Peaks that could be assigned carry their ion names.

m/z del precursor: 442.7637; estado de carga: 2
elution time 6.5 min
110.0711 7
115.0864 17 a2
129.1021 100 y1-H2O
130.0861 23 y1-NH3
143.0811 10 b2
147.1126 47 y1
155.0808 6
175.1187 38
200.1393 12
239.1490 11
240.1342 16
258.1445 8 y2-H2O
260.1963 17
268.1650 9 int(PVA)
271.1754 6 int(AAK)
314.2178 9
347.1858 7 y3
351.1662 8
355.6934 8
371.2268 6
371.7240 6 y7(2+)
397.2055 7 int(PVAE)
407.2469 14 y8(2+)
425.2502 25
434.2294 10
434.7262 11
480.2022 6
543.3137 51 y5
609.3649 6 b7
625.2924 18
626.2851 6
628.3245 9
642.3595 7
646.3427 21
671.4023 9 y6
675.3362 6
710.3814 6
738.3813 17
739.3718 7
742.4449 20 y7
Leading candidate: AAAKPVAEK
Assignment confidence: near certain
Theoretical neutral mass: 883.5127 Da | Matched intensity: 54% | Precursor neutral mass: 883.513 Da

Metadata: The sample under study is from Akkermansia muciniphila ATCC BAA-835. Digestion protease: trypsin. Tandem mass spectra were obtained on Orbitrap Exploris 480 by means of HCD fragmentation.